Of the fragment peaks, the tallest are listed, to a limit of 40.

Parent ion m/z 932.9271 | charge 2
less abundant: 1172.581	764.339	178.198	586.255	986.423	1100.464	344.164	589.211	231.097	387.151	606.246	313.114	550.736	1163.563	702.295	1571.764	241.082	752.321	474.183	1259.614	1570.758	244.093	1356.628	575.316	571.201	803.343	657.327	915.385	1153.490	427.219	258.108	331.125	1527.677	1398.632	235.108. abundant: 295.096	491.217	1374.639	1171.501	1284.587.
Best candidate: (ac)-SEQSDLTQKISDPVM(ox)E
How sure: secure, 99%
Molecular formula: C76H125N19O33S
Monoisotopic mass: 1863.8408 Da
Share of listed intensity explained: 64%
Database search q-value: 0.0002
Source protein: Reticulon-like protein (LOC112280554, A0A2K1KW69)
Species: Physcomitrium patens
Neutral mass: 1863.840 Da
Peak annotations:
mz,ion
231.097,a2
241.082,b2-H2O
258.108,int EQ
295.096,y2
313.114,int QSD-H2O
331.125,int QSD
344.164,int PVM(ox)
387.151,b3
427.219,y4-CH4SO
474.183,b4
491.217,y4
571.201,b5-H2O
589.211,b5
606.246,y5
702.295,b6
803.343,b7
1163.563,y10
1172.581,b10
1259.614,b11
1356.628,b12-H2O
1374.639,b12
1570.758,b14
1571.764,b14 isotope

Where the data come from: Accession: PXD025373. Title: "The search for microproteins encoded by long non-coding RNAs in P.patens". This sample is of Physcomitrium patens origin. Endogenous peptide extraction as described previously; LC-MS/MS on a Q Exactive HF. No protease digestion was performed before the peptides were measured. Spectra were recorded on Q Exactive HF using HCD fragmentation.